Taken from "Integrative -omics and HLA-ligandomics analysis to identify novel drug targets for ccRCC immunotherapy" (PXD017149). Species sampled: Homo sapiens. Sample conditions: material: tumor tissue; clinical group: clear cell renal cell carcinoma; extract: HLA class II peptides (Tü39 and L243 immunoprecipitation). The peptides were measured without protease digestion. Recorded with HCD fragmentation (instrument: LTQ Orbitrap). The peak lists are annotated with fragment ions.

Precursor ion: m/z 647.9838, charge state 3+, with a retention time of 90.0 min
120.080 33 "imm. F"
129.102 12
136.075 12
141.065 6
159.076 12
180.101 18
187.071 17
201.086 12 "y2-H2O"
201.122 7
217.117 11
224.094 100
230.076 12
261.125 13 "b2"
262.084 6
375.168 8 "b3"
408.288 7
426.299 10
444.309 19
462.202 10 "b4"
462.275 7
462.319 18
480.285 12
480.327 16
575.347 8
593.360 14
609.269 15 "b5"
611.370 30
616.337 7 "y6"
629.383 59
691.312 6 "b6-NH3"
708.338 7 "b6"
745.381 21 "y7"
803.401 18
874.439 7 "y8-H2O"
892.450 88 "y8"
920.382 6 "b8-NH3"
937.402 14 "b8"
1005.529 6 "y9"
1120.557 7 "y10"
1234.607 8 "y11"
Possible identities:
1. IM[+15.9949]NSFVNDIFERIAGEA, high
Modified residues: oxidation on M2
Molecular formula: C85H132N22O28S
Calculated mass: 1940.9302 Da
Share of listed intensity explained: 38%
Bond coverage: 10 of 16
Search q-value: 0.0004
Neutral mass: 1940.930 Da